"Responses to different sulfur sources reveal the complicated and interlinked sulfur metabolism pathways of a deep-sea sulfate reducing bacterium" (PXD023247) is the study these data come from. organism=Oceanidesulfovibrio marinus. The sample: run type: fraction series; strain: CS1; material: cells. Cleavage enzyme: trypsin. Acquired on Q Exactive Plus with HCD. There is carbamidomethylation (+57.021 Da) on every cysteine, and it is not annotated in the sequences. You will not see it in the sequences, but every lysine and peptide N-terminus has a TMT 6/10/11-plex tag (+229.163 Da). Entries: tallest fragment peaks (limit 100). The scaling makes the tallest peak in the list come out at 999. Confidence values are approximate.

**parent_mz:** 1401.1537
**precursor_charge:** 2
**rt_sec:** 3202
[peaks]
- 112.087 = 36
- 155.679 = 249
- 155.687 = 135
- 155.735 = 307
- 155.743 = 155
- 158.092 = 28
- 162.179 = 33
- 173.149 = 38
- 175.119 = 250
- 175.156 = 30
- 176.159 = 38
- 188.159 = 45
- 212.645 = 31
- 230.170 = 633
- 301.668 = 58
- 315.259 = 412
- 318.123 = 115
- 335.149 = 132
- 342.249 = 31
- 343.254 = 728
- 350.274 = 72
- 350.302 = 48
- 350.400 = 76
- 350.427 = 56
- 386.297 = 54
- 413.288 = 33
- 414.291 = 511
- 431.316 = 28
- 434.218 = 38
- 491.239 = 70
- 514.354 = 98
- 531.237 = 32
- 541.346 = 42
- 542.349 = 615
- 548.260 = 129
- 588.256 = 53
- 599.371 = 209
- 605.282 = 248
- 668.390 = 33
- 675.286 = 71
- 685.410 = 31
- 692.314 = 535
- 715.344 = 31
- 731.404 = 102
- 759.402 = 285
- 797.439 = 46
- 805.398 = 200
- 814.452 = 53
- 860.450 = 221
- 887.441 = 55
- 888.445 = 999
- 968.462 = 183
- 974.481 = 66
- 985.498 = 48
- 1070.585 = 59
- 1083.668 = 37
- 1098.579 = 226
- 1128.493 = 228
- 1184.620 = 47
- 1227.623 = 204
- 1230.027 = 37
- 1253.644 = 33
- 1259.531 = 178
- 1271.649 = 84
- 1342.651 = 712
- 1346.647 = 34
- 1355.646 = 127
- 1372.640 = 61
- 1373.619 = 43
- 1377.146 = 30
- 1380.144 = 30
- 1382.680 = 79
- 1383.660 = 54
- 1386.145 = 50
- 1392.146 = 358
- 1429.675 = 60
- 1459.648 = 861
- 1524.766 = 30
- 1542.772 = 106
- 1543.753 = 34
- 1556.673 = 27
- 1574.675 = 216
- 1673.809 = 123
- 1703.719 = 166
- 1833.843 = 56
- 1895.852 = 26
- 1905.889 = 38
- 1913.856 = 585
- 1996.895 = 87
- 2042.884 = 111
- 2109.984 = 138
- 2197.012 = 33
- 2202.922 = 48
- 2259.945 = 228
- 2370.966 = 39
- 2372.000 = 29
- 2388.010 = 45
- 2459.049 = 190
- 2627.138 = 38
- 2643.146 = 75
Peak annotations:
immonium R-NH3 112.087
y1-NH3 158.092
y1 175.119
tag ion 230.170
a1 315.259
y2-NH3 318.123
y2 335.149
b1 343.254
a2 386.297
b2 414.291
y3 434.218
y4 491.239
a3 514.354
y5-NH3 531.237
b3 542.349
y5 548.260
y6-NH3 588.256
b4 599.371
y6 605.282
y7-NH3 675.286
y7 692.314
a5 731.404
b5 759.402
y8 805.398
a6 860.450
b6 888.445
y9 968.462
b7 985.498
a8 1070.585
b8 1098.579
y10 1128.493
b9 1227.623
y22 2+ 1230.027
y11 1259.531
b10 1342.651
precursor-H2O 2+ 1392.146
b11 1429.675
y13 1459.648
b12-H2O 1524.766
b12 1542.772
y14-H2O 1556.673
y14 1574.675
b13 1673.809
y15 1703.719
b14 1833.843
y17-H2O 1895.852
y17 1913.856
b15 1996.895
y18 2042.884
b16 2109.984
b17 2197.012
y19 2202.922
y20 2259.945
y21-NH3 2370.966
y21 2388.010
y22 2459.049
Peptide matches:
* IAQGCEPIEDSLMCYISGGGVCR (confident)
Elemental formula: C113[13C]4H190N31[15N]O39S4
Monoisotopic mass: 2800.2855 Da
Mass error: +2.6 ppm
Intensity explained: 82%
Backbone bonds with an ion: 22 of 22
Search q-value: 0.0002
Protein match: DUF47 family protein (DQK91_16095, A0A6P1ZH52)
Observed mass: 2800.293 Da
Order not fixed by the main ion series: none